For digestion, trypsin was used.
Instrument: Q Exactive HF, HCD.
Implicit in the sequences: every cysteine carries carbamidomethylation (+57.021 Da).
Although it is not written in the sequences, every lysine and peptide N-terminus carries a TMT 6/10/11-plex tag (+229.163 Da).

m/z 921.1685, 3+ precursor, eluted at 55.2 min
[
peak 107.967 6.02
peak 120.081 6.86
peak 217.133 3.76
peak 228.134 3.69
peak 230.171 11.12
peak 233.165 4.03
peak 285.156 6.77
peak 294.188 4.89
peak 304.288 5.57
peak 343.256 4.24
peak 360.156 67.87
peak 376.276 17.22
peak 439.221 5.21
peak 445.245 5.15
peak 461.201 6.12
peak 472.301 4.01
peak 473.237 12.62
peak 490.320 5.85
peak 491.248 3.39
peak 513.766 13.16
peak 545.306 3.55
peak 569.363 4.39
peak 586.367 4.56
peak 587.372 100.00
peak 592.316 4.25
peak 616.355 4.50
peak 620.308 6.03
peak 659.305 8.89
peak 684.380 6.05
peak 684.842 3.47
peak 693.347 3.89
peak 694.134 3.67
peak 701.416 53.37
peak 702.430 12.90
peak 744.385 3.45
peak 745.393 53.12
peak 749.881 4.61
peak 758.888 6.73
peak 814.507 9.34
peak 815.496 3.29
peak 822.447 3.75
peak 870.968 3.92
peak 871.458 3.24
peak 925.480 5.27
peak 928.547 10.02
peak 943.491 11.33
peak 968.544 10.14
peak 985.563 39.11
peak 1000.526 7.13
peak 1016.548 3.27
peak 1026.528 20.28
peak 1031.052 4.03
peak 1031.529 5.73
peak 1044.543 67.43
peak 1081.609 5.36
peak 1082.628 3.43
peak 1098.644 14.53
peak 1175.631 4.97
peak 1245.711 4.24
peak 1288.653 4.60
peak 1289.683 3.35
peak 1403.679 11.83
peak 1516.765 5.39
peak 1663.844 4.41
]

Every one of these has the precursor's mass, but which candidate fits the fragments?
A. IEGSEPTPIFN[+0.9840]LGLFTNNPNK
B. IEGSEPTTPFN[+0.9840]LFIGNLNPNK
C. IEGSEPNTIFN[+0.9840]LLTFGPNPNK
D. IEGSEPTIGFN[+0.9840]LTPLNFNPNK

B, namely IEGSEPTTPFN[+0.9840]LFIGNLNPNK. A count of matched b and y ions gives 10 for A, 20 for B, 9 for C and 10 for D.

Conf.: high
Peak identities:
587.37 → y3
360.16 → PFN[+0.9840] internal
1044.54 → b8
701.42 → y4
745.39 → b5
985.56 → y7
1026.53 → b8-H2O
376.28 → y1
1098.64 → y8
473.24 → PFN[+0.9840]L internal
1403.68 → b11
943.49 → b7
230.17 → cleaved tag
968.54 → y7-NH3
928.55 → y6
814.51 → y5
659.31 → PTTPFN[+0.9840] internal
1000.53 → y16-NH3^2+
120.08 → imm. F
285.16 → IGN internal
461.20 → TPFN[+0.9840] internal
684.38 → y4-NH3
620.31 → PFN[+0.9840]LF internal
490.32 → y2
1516.77 → b12
1081.61 → y8-NH3
925.48 → b7-H2O
294.19 → y3^2+
1288.65 → b10
616.36 → b4
1663.84 → b13
569.36 → y3-H2O
343.26 → b1
1245.71 → y9
472.30 → b2
228.13 → NL internal
1016.55 → a8